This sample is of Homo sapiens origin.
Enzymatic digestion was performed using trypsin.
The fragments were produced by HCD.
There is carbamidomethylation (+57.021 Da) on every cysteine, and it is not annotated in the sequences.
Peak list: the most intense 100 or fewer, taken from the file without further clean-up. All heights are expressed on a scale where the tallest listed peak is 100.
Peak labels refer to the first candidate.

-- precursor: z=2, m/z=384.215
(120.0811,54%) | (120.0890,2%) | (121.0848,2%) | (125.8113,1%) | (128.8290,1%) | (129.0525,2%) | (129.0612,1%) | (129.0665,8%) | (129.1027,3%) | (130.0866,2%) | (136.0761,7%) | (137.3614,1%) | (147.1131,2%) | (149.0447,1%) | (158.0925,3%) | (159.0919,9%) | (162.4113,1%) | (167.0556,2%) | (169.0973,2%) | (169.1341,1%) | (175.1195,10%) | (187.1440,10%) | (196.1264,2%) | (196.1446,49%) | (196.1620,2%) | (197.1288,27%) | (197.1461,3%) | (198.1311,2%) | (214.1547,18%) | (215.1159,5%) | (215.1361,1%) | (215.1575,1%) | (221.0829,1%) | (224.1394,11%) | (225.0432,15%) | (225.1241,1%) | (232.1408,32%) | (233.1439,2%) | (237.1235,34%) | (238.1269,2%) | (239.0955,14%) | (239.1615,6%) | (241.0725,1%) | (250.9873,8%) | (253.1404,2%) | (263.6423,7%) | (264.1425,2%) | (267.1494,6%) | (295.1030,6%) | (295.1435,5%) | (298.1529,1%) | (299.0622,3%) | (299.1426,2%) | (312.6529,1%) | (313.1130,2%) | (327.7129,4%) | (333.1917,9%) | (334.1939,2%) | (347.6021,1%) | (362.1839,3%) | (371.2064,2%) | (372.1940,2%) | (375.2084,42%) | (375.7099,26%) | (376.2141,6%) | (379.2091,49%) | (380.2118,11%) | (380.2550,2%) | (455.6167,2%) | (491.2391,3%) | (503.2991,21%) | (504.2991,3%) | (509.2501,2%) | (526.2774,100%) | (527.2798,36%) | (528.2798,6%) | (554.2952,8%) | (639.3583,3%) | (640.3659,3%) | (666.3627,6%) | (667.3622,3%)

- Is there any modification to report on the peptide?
  Modifications to report: none.

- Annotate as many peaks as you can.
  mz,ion
175.1195,y_1 +R
232.1408,y_2 +G
379.2091,y_3 +F
526.2774,y_4 +F
263.6423,y_4++
639.3583,y_5 +I
158.0925,y_1-NH3
215.1159,y_2-NH3
362.1839,y_3-NH3
509.2501,y_4-NH3
224.1394,b_2-H2O
225.1241,b_2-NH3
371.2064,b_3-H2O
372.1940,b_3-NH3
214.1547,a_2
375.2084,p-H2O++
267.1494,FF-CO internal
295.1435,FF internal
120.0811,imm. F
121.0848,imm. F M+1
215.1575,a_2 M+1
233.1439,y_2 M+1
264.1425,y_4++ M+1
375.7099,p-H2O++ M+1
376.2141,p-H2O++ M+2
380.2118,y_3 M+1
527.2798,y_4 M+1
528.2798,y_4 M+2
640.3659,y_5 M+1

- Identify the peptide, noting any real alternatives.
  QIFFGR [99%]

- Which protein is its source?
  Zinc finger protein 396 (ZNF396, Q96N95), residues 139 to 144.

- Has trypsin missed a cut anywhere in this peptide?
  None present.

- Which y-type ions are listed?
  y1, y2, y3, y4 and y5.